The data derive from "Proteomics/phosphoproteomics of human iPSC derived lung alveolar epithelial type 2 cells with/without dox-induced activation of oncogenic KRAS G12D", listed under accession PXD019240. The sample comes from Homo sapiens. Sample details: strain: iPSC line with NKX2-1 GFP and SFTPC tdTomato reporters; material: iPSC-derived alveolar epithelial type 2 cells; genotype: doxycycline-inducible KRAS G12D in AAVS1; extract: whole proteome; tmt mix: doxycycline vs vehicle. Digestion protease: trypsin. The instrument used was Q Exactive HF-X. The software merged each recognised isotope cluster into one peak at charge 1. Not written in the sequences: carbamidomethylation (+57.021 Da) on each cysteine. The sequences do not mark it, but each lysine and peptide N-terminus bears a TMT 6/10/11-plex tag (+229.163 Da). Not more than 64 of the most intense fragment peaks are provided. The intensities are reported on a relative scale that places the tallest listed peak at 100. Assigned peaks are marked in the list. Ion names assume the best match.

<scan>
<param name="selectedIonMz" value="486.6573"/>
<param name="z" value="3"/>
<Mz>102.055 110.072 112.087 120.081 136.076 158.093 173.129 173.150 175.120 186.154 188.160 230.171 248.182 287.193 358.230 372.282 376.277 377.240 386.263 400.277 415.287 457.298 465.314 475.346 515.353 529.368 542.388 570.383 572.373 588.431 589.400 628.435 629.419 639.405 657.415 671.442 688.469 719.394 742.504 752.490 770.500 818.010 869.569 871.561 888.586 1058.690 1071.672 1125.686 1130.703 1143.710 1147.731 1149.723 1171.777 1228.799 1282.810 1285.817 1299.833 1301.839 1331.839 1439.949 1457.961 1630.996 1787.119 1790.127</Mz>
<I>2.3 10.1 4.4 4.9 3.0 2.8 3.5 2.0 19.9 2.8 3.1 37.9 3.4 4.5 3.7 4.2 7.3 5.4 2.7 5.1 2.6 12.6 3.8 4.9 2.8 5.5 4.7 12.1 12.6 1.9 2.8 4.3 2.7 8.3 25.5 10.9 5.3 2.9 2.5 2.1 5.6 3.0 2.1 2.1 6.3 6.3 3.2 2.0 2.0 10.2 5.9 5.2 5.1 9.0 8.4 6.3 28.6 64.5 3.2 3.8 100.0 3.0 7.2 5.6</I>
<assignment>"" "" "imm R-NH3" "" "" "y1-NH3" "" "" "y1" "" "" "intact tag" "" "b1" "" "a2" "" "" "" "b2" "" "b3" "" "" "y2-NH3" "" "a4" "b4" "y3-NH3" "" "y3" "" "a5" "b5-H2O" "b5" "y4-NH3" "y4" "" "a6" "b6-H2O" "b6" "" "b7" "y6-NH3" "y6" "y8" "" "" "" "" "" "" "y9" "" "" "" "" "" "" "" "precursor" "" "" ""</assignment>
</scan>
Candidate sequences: {"GLGLSIVGKR": "confident"}
PTMs: only the fixed ones | Molecular formula: C60[13C]8H122N16[15N]2O16 | Theoretical neutral mass: 1456.9495 Da | Matched intensity: 55% | Bonds covered: 8 of 9 | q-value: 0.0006